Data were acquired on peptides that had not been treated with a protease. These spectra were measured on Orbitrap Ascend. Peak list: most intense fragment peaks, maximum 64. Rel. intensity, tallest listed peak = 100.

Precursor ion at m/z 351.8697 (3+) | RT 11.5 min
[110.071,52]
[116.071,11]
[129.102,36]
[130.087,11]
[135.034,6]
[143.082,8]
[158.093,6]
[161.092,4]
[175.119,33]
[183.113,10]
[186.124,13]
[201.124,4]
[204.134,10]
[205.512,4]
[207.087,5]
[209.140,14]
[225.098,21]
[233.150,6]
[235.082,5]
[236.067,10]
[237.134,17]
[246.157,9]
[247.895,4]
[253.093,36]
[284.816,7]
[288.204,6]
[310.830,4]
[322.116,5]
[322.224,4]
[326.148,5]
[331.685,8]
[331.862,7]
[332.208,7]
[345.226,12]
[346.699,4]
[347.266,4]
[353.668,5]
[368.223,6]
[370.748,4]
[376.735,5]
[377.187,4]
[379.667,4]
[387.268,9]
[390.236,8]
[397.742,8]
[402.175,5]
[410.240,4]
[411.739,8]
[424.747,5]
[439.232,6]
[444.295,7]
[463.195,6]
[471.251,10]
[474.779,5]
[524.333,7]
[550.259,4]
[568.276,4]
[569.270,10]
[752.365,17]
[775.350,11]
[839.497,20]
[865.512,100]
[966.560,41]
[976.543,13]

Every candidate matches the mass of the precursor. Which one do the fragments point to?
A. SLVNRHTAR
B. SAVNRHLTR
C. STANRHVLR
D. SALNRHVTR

C.

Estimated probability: 99%
Identified fragments: 175.119 = y1, 288.204 = y2, 387.268 = y3, 524.333 = y4, 397.742 = y6^2, 865.512 = y7, 966.560 = y8, 158.093 = y1-NH3, 332.208 = y5-NH3^2, 424.747 = y7-NH3^2, 474.779 = y8-H2O^2, 161.092 = a2, 110.071 = imm H